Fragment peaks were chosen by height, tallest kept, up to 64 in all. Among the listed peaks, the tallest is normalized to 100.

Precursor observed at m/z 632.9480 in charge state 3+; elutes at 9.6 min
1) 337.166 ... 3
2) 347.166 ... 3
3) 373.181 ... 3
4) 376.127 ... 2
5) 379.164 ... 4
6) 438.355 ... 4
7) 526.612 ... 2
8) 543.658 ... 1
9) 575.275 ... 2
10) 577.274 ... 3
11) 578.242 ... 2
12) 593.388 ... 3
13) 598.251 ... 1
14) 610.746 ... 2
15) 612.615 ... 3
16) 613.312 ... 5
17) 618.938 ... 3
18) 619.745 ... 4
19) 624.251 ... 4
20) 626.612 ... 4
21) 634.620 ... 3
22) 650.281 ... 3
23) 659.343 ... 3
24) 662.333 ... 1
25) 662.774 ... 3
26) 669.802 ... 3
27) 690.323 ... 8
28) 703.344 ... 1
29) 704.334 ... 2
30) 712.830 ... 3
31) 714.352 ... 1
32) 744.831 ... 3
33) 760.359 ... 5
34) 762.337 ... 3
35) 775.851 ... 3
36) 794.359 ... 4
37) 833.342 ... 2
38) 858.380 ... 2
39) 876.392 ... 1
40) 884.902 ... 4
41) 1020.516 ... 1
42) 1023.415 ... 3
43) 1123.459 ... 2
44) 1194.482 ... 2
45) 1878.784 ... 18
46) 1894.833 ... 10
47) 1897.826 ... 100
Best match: SM[Oxidation]RDAIEGM[Oxidation]NGQDLDGR, probability 0.90
Modifications: oxidation on M2 and oxidation on M9 | Chemical formula: C72H121N25O31S2 | Theoretical neutral mass: 1895.8102 Da | Intensity explained: 13% | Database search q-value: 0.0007 | Neutral mass: 1895.822 Da | Order not fixed by the main ion series: S1-I6, E7-G8, D13-L14, G16-R17
Fragment annotation:
ion	m/z
y3	347.166
y5	575.275
b6	690.323
y6	703.344
y14-H2O^2+	744.831
y7	760.359
b15^2+	833.342
b8-H2O	858.380
b8	876.392
b9	1023.415
b11	1194.482

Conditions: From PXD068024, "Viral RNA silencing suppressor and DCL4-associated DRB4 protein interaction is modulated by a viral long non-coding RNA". Organism(s): Nicotiana benthamiana. Sample details: material: leaf; treatment: TurboID-EYFP-p14 (bait); extract: streptavidin enrichment of biotinylated proteins; dose: 200 µM biotin; time: 40 h post-infiltration plus 6 h biotin; method: timsTOF Pro 2, DDA. enzyme=trypsin.